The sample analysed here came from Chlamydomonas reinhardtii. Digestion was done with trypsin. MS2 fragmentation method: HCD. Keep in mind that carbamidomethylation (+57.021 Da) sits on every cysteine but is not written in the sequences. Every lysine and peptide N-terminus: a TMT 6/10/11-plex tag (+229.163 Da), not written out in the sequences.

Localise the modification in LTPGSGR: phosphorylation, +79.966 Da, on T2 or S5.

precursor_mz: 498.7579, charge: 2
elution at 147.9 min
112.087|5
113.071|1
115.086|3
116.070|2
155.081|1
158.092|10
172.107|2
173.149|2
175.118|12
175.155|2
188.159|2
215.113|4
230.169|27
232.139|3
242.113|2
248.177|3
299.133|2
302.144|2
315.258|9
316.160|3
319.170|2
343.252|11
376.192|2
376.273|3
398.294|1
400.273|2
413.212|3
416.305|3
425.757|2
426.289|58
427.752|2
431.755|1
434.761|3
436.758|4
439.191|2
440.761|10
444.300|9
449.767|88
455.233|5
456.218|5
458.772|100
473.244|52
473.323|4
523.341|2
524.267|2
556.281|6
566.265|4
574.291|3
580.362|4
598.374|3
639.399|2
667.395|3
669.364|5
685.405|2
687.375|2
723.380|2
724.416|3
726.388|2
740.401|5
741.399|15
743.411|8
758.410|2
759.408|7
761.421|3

Take y3 at 319.170, y5 at 473.244 and b2 at 524.267: this evidence fits T2 and not S5. Site: T2. Peptide: LT[Phospho]PGSGR.

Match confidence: 0.99
Fragment assignments:
449.77	precursor-H3PO4 2+
426.29	b2-H3PO4
473.24	y5
230.17	tag ion
175.12	y1
343.25	b1
158.09	y1-NH3
315.26	a1
556.28	y6-H3PO4
456.22	y5-NH3
112.09	imm R-NH3
455.23	y5-H2O
215.11	y2-NH3
580.36	b4-H3PO4
667.40	b5-H3PO4
232.14	y2
724.42	b6-H3PO4
302.14	y3-NH3
524.27	b2
523.34	b3-H3PO4
319.17	y3
242.11	internal PGS
376.19	y4
299.13	internal PGSG
155.08	internal PG